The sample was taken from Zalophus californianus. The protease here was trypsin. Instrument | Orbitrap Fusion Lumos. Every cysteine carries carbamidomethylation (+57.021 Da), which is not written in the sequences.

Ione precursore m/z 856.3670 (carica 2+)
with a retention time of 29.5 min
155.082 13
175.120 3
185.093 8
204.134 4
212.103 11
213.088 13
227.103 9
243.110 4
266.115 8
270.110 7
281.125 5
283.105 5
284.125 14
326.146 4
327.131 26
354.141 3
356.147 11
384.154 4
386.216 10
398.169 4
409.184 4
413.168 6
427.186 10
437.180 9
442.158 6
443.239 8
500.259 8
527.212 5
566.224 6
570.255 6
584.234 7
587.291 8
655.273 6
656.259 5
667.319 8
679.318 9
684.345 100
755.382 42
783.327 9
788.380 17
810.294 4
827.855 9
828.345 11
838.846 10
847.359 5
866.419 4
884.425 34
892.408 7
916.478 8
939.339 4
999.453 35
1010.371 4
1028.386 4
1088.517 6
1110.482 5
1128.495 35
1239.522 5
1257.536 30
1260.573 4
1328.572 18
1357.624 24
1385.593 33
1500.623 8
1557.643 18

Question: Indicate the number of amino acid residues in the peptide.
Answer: Peptide length = 19 residues.

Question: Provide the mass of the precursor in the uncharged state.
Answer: With 1.00728 as the proton mass, (m/z − 1.00728) × 2 = 1710.719 Da.

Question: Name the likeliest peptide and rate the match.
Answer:
1) GPGDGAEEDEAPSGGPGGR	almost certain

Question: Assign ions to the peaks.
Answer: y8 at 684.345, y9 at 755.382, y11 at 999.453, y12 at 1128.495, y10 at 884.425, y15 at 1385.593, y13 at 1257.536, b4 at 327.131, y17 at 1557.643, y14 at 1328.572, b2 at 155.082, b3 at 212.103, y4 at 386.216, y18++ at 827.855, b6-H2O at 437.180, y6 at 500.259, y16 at 1500.623, y5 at 443.239, y7 at 587.291, PS internal at 185.093, y8-NH3 at 667.319, PGD internal at 270.110, b7 at 584.234, b7-H2O at 566.224, DEAP internal at 413.168, parent-H2O++ at 847.359, y12-H2O at 1110.482, PGDGAE internal at 527.212, y13-H2O at 1239.522, b11 at 1028.386, PGDGA internal at 398.169, y10-H2O at 866.419, b5 at 384.154, b11-H2O at 1010.371, b9-H2O at 810.294, b10-H2O at 939.339, y1 at 175.120

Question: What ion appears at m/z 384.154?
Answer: At m/z 384.154 the ion is b5, which denotes the first 5 residues (GPGDG), charge 1+.

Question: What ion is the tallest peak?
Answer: For m/z 684.345, the assignment is y8: the last 8 residues (PSGGPGGR), charge 1+.

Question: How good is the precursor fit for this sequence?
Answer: Calculated m/z: 856.3613; error: +6.6 ppm.

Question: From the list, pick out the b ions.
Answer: b2, b3, b4, b5, b7 and b11.